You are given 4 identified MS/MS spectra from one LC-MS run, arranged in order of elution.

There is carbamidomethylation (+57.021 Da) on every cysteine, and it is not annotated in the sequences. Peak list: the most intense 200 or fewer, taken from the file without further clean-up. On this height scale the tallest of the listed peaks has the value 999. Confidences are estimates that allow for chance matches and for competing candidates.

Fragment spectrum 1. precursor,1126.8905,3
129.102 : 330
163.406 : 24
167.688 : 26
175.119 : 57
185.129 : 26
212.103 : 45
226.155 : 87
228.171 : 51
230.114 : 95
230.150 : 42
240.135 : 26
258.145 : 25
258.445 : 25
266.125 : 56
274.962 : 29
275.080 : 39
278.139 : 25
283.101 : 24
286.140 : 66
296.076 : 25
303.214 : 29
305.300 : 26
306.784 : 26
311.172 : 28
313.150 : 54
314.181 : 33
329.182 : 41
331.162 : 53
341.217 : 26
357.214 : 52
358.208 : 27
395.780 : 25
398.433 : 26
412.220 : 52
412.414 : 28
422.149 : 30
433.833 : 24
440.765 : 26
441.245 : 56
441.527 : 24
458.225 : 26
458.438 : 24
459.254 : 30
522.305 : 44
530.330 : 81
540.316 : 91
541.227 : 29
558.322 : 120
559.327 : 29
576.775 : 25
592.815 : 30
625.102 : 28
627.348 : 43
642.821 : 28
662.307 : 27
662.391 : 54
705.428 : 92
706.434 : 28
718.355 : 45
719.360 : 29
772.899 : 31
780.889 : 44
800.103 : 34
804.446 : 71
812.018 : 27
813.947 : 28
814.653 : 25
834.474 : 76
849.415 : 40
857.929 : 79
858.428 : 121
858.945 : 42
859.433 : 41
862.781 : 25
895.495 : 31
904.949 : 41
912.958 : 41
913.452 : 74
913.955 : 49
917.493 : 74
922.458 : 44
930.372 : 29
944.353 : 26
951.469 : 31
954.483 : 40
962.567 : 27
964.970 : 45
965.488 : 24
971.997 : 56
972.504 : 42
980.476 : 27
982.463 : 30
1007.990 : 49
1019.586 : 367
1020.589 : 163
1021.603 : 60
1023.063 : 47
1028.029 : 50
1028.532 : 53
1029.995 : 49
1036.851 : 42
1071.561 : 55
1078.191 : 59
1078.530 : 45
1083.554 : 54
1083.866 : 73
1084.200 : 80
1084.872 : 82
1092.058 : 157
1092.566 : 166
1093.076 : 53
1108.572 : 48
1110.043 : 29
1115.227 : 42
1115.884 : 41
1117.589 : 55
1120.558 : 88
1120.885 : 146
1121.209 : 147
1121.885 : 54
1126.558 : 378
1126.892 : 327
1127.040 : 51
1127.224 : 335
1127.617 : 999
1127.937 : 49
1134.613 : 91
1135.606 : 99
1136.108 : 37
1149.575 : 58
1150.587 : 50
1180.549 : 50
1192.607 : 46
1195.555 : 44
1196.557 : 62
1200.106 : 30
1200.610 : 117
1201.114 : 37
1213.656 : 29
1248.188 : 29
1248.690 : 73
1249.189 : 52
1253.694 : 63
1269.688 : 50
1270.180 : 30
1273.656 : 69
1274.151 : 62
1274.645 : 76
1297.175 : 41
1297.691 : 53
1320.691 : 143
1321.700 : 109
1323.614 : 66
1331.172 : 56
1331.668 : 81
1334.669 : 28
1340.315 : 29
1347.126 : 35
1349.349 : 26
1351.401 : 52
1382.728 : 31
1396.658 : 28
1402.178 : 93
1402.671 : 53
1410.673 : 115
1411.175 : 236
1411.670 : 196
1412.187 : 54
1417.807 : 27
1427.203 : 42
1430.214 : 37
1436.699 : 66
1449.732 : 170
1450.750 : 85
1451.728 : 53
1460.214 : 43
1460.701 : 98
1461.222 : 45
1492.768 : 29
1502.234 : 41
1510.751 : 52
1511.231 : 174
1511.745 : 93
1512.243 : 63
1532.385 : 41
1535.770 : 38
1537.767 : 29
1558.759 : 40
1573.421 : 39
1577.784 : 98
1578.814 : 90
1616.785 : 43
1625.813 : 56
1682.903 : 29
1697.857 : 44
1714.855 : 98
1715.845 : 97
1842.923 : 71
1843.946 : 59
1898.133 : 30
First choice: KTQTVCNFTDGALVQHQEWDGKESTITRK with an M+1 precursor - 0.90
Elemental formula: C144H229N43O49S | Taxon: Homo sapiens
Assignments: 303.214 (y2+), 705.428 (y6+), 834.474 (y7+), 962.567 (y8+), 1019.586 (y9+), 1134.613 (y10+), 1320.691 (y11+), 1449.732 (y12+), 1577.784 (y13+), 1714.855 (y14+), 857.929 (y14++), 1842.923 (y15+), 1028.029 (y17++), 1092.058 (y19++), 1149.575 (y20++), 1200.106 (y21++), 1273.656 (y22++), 1410.673 (y24++), 1460.214 (y25++), 1510.751 (y26++), 1083.866 (y28+++), 230.150 (b2+), 358.208 (b3+), 459.254 (b4+), 558.322 (b5+), 718.355 (b6+), 1195.555 (b10+), 1323.614 (b12+), 662.307 (b12++), 1436.699 (b13+), 1535.770 (b14+), 964.970 (b17++), 129.102 (y1-H2O+), 1117.589 (y10-NH3+), 780.889 (y13-NH3++), 1697.857 (y14-NH3+), 849.415 (y14-NH3++), 912.958 (y15-H2O++), 913.452 (y15-NH3++), 1083.554 (y19-NH3++), 1402.178 (y24-NH3++), 1502.234 (y26-NH3++), 1616.785 (y28-NH3++), 441.245 (b4-H2O+), 540.316 (b5-H2O+), 530.330 (a5+), 1120.558 (parent-H2O+++), 1126.558 (parent+++), 185.129 (internal AL), 212.103 (internal TQ-H2O), 230.114 (internal TQ), 240.135 (internal KE-H2O), 258.145 (internal KE), 266.125 (internal QH), 275.080 (internal CN), 311.172 (internal QTV-H2O), 313.150 (internal TQT-H2O), 329.182 (internal QTV), 331.162 (internal TQT), 341.217 (internal LVQ), 422.149 (internal CNF), 559.327 (b5+ isotope), 706.434 (y6+ isotope), 719.360 (b6+ isotope), 858.428 (y14++ isotope), 913.955 (y15-NH3++ isotope), 1020.589 (y9+ isotope), 1028.532 (y17++ isotope), 1084.200 (y28+++ isotope), 1092.566 (y19++ isotope), 1093.076 (y19++ 2nd isotope), 1120.885 (parent-H2O+++ isotope), 1126.892 (parent+++ isotope), 1127.224 (parent+++ 2nd isotope), 1196.557 (b10+ isotope), 1200.610 (y21++ isotope), 1201.114 (y21++ 2nd isotope), 1274.151 (y22++ isotope), 1274.645 (y22++ 2nd isotope), 1321.700 (y11+ isotope), 1402.671 (y24-NH3++ isotope), 1411.175 (y24++ isotope), 1411.670 (y24++ 2nd isotope), 1715.845 (y14+ isotope)

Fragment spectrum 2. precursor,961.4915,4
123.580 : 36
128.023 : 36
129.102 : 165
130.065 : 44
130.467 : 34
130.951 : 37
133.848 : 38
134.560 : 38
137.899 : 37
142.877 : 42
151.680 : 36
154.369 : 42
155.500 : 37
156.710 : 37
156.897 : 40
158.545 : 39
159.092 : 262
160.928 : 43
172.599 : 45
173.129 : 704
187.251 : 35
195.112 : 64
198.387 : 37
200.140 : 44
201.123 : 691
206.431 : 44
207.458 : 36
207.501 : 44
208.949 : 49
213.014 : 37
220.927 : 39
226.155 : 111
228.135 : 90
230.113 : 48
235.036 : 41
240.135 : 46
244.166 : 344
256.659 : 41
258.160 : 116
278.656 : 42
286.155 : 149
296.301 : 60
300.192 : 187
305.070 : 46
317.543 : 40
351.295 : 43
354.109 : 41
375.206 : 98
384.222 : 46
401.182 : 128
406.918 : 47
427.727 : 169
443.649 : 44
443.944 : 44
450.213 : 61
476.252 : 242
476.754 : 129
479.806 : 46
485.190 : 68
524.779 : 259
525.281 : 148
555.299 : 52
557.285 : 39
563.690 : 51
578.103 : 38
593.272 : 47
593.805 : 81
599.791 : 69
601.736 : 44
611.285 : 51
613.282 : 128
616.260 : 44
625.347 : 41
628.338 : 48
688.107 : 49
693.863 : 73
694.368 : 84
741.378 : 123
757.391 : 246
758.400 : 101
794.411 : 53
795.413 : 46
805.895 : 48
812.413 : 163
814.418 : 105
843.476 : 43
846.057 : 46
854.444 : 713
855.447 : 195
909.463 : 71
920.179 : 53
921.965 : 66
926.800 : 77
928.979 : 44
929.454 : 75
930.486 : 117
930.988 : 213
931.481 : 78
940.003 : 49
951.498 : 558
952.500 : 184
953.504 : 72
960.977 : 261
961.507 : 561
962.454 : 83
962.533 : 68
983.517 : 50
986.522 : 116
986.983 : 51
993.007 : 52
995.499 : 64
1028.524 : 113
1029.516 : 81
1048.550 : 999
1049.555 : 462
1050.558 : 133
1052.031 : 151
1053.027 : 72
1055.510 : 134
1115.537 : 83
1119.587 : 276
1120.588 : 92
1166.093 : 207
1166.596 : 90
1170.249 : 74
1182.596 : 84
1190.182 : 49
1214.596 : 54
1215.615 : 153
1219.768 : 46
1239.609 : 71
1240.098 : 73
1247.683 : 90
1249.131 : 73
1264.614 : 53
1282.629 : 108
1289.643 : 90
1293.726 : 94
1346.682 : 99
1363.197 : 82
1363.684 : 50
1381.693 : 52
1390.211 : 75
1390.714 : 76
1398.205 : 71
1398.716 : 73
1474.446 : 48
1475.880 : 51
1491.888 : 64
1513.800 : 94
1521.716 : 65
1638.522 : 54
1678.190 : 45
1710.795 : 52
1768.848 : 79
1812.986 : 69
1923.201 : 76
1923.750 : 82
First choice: SIVWDEKKNQWVNLNEPEEEKKAPPPPPTSMPK - 0.90
Elemental formula: C173H268N44O53S | Precursor mass error: +0.5 ppm | Taxon: Homo sapiens
Assignments: 244.166 (y2+), 375.206 (y3+), 757.391 (y7+), 854.444 (y8+), 427.727 (y8++), 951.498 (y9+), 476.252 (y9++), 1048.550 (y10+), 524.779 (y10++), 1119.587 (y11+), 1247.683 (y12+), 930.486 (y17++), 1052.031 (y19++), 201.123 (b2+), 300.192 (b3+), 986.522 (b8+), 814.418 (b13++), 1398.205 (b23++), 129.102 (y1-H2O+), 226.155 (y2-H2O+), 921.965 (y17-NH3++), 1363.197 (y24-H2O++), 805.895 (b13-NH3++), 1289.643 (b21-H2O++), 173.129 (a2+), 195.112 (internal PP), 200.140 (internal KA), 228.135 (internal NL), 258.160 (internal VW-CO), 286.155 (internal VW), 401.182 (internal VWD), 485.190 (internal EPEE), 557.285 (internal KNQW), 611.285 (internal PPPTSM), 613.282 (internal PEEEK), 741.378 (internal PEEEKK), 159.092 (imm(W)), 476.754 (y9++ isotope), 525.281 (y10++ isotope), 758.400 (y7+ isotope), 855.447 (y8+ isotope), 930.988 (y17++ isotope), 931.481 (y17++ 2nd isotope), 952.500 (y9+ isotope), 953.504 (y9+ 2nd isotope), 1049.555 (y10+ isotope), 1050.558 (y10+ 2nd isotope), 1120.588 (y11+ isotope), 1398.716 (b23++ isotope)

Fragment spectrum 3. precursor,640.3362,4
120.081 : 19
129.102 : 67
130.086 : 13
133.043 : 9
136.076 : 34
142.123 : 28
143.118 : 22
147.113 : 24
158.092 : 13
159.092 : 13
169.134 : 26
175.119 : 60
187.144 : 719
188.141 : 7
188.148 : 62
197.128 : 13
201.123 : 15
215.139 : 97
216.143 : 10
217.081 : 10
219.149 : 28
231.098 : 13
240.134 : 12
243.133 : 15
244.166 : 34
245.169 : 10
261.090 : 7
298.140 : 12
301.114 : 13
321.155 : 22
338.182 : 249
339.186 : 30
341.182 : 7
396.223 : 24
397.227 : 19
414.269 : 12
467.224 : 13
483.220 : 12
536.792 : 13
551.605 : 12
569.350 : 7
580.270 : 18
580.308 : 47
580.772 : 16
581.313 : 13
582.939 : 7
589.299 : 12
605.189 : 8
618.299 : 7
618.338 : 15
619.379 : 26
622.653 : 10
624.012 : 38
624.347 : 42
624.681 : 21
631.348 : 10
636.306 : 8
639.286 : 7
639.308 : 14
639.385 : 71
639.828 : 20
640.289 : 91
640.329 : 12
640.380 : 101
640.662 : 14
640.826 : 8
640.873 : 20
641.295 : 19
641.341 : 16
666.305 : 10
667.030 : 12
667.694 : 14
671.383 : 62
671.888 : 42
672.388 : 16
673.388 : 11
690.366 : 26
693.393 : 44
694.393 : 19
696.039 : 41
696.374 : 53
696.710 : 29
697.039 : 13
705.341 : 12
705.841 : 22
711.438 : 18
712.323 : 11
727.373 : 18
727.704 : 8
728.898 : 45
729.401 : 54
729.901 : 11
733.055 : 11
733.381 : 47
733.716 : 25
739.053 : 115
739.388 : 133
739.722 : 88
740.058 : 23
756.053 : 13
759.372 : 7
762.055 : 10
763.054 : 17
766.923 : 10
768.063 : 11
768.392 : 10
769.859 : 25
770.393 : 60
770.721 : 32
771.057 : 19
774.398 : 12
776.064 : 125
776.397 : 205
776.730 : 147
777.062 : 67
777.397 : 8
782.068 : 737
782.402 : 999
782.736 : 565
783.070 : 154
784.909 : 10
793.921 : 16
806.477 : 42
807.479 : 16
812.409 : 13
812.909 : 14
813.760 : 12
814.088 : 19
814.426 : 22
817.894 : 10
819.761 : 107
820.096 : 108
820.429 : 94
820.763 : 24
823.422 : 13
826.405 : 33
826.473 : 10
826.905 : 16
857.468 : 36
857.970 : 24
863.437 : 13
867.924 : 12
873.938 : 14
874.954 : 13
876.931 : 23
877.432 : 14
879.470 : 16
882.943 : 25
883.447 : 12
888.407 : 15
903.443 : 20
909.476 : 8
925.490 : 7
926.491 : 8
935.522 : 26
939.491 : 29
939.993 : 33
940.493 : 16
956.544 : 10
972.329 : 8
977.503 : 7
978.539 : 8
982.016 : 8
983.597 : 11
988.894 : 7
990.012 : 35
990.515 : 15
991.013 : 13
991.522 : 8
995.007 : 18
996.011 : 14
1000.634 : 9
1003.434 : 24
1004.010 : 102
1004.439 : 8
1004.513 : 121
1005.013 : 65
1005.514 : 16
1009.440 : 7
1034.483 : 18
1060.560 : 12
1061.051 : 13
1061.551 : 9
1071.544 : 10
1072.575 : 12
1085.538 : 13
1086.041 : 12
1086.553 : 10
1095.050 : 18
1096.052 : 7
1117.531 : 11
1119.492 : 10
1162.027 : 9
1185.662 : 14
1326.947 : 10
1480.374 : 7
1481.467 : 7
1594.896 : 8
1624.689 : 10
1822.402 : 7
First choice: TIEESERKEDRLHELLIEYR - 0.99
Elemental formula: C110H180N32O38 | Precursor mass error: +0.8 ppm | Taxon: Homo sapiens
Assignments: 175.119 (y1+), 338.182 (y2+), 467.224 (y3+), 580.308 (y4+), 693.393 (y5+), 806.477 (y6+), 935.522 (y7+), 1072.575 (y8+), 536.792 (y8++), 1185.662 (y9+), 671.383 (y10++), 728.898 (y11++), 857.468 (y13++), 624.012 (y14+++), 667.030 (y15+++), 696.039 (y16+++), 739.053 (y17+++), 782.068 (y18+++), 819.761 (y19+++), 215.139 (b2+), 812.409 (b13++), 876.931 (b14++), 622.653 (b15+++), 990.012 (b16++), 158.092 (y1-NH3+), 321.155 (y2-NH3+), 784.909 (y12-NH3++), 197.128 (b2-H2O+), 867.924 (b14-H2O++), 187.144 (a2+), 217.081 (internal ES), 243.133 (internal IE), 136.076 (imm(Y)), 188.148 (a2+ isotope), 216.143 (b2+ isotope), 339.186 (y2+ isotope), 581.313 (y4+ isotope), 624.347 (y14+++ isotope), 624.681 (y14+++ 2nd isotope), 671.888 (y10++ isotope), 672.388 (y10++ 2nd isotope), 694.393 (y5+ isotope), 696.374 (y16+++ isotope), 696.710 (y16+++ 2nd isotope), 697.039 (y16+++ 3rd isotope), 729.401 (y11++ isotope), 729.901 (y11++ 2nd isotope), 739.388 (y17+++ isotope), 739.722 (y17+++ 2nd isotope), 740.058 (y17+++ 3rd isotope), 782.402 (y18+++ isotope), 782.736 (y18+++ 2nd isotope), 783.070 (y18+++ 3rd isotope), 807.479 (y6+ isotope), 812.909 (b13++ isotope), 820.096 (y19+++ isotope), 820.429 (y19+++ 2nd isotope), 820.763 (y19+++ 3rd isotope), 857.970 (y13++ isotope), 877.432 (b14++ isotope), 990.515 (b16++ isotope), 991.013 (b16++ 2nd isotope), 991.522 (b16++ 3rd isotope)

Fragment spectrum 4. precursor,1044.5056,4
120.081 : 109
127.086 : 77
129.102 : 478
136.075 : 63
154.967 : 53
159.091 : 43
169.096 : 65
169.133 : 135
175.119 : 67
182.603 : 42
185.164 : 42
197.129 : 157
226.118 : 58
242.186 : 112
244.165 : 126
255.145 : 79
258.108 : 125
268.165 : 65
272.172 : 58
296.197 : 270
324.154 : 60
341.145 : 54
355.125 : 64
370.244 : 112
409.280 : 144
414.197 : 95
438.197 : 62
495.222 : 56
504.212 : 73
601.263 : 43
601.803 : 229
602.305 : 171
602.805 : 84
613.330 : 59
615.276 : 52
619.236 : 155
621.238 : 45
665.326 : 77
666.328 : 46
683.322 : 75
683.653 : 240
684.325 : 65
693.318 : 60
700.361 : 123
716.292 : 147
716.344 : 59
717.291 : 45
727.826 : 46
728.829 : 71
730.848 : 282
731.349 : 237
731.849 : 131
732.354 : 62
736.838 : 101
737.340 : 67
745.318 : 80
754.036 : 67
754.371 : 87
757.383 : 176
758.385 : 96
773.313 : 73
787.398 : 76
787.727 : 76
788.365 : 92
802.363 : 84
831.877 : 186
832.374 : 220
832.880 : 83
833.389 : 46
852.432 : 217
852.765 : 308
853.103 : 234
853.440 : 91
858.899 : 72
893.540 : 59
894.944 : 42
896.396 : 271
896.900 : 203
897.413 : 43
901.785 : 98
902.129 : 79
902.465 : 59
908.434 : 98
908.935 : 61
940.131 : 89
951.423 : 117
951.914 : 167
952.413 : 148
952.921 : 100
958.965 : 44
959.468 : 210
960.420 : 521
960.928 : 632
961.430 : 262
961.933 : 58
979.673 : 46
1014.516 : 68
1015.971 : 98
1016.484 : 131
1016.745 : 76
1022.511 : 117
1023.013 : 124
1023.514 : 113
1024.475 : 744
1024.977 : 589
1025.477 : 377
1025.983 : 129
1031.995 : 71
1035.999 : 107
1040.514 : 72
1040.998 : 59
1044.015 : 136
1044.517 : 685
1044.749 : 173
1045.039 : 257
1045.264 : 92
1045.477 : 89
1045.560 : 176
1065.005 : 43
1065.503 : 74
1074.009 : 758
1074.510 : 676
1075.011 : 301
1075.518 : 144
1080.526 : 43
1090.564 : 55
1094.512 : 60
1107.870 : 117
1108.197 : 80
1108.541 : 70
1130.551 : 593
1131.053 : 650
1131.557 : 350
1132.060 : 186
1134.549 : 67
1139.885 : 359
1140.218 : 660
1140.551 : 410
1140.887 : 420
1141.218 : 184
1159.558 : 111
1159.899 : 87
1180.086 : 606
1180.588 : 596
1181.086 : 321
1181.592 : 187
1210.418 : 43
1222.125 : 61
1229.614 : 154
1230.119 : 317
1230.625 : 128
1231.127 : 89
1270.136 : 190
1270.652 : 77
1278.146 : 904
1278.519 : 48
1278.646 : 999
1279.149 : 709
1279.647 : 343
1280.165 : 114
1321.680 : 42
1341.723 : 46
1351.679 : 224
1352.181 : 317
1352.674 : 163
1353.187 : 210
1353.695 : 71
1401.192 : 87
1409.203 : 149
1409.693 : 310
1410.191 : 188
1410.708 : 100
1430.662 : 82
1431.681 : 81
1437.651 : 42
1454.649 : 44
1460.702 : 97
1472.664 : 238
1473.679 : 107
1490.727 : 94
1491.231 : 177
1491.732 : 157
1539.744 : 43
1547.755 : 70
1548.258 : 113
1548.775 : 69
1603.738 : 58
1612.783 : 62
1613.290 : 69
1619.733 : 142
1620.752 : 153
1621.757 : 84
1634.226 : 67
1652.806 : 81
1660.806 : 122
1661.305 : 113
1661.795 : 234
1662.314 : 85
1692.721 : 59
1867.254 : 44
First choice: IKQENSGPPENYDFPVVIVKQESDEESRPQNANYPR with an M+1 precursor - 0.90
Elemental formula: C181H277N51O63 | Taxon: Homo sapiens
Assignments: 175.119 (y1+), 272.172 (y2+), 959.468 (y8+), 601.803 (y10++), 1460.702 (y12+), 730.848 (y12++), 788.365 (y13++), 831.877 (y14++), 896.396 (y15++), 960.420 (y16++), 1024.475 (y17++), 683.322 (y17+++), 1074.009 (y18++), 716.344 (y18+++), 1130.551 (y19++), 754.036 (y19+++), 1180.086 (y20++), 1229.614 (y21++), 1278.146 (y22++), 852.432 (y22+++), 1351.679 (y23++), 1409.203 (y24++), 1490.727 (y25++), 1547.755 (y26++), 1660.806 (y28++), 1139.885 (y29+++), 242.186 (b2+), 370.244 (b3+), 613.330 (b5+), 700.361 (b6+), 757.383 (b7+), 1080.526 (b10+), 1472.664 (b13+), 736.838 (b13++), 1619.733 (b14+), 858.899 (b15++), 908.434 (b16++), 1014.516 (b18++), 255.145 (y2-NH3+), 951.423 (y16-H2O++), 951.914 (y16-NH3++), 1015.971 (y17-NH3++), 1065.005 (y18-H2O++), 1065.503 (y18-NH3++), 1603.738 (y27-NH3++), 1454.649 (b13-H2O+), 727.826 (b13-H2O++), 169.133 (internal PV-CO), 197.129 (internal PV), 226.118 (internal PQ), 258.108 (internal QE), 296.197 (internal PVV), 324.154 (internal PPE), 341.145 (internal PEN), 409.280 (internal PVVI), 438.197 (internal PPEN), 504.212 (internal PENY), 601.263 (internal PPENY), 619.236 (internal PENYD), 716.292 (internal PPENYD), 120.081 (imm(F)), 136.075 (imm(Y)), 602.305 (y10++ isotope), 602.805 (y10++ 2nd isotope), 683.653 (y17+++ isotope), 717.291 (internal PPENYD isotope), 731.349 (y12++ isotope), 731.849 (y12++ 2nd isotope), 732.354 (y12++ 3rd isotope), 737.340 (b13++ isotope), 754.371 (y19+++ isotope), 758.385 (b7+ isotope), 832.374 (y14++ isotope), 832.880 (y14++ 2nd isotope), 833.389 (y14++ 3rd isotope), 852.765 (y22+++ isotope), 853.103 (y22+++ 2nd isotope), 853.440 (y22+++ 3rd isotope), 896.900 (y15++ isotope), 908.935 (b16++ isotope), 952.413 (y16-NH3++ isotope), 952.921 (y16-NH3++ 2nd isotope), 960.928 (y16++ isotope), 961.430 (y16++ 2nd isotope), 961.933 (y16++ 3rd isotope), 1024.977 (y17++ isotope), 1025.477 (y17++ 2nd isotope), 1025.983 (y17++ 3rd isotope), 1074.510 (y18++ isotope), 1075.011 (y18++ 2nd isotope), 1075.518 (y18++ 3rd isotope), 1131.053 (y19++ isotope), 1131.557 (y19++ 2nd isotope), 1132.060 (y19++ 3rd isotope), 1140.218 (y29+++ isotope), 1140.551 (y29+++ 2nd isotope), 1140.887 (y29+++ 3rd isotope), 1180.588 (y20++ isotope), 1181.086 (y20++ 2nd isotope), 1181.592 (y20++ 3rd isotope), 1230.119 (y21++ isotope), 1230.625 (y21++ 2nd isotope), 1231.127 (y21++ 3rd isotope), 1278.646 (y22++ isotope), 1279.149 (y22++ 2nd isotope), 1279.647 (y22++ 3rd isotope), 1352.181 (y23++ isotope), 1352.674 (y23++ 2nd isotope), 1353.187 (y23++ 3rd isotope), 1473.679 (b13+ isotope), 1491.231 (y25++ isotope), 1491.732 (y25++ 2nd isotope), 1548.258 (y26++ isotope), 1661.305 (y28++ isotope), 1661.795 (y28++ 2nd isotope)

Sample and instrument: organism=Homo sapiens. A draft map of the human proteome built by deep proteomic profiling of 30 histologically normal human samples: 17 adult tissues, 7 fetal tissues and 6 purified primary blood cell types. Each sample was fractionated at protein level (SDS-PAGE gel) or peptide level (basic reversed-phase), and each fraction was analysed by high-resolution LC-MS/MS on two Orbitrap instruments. Proteolytic enzyme: trypsin. The data were collected using HCD fragmentation.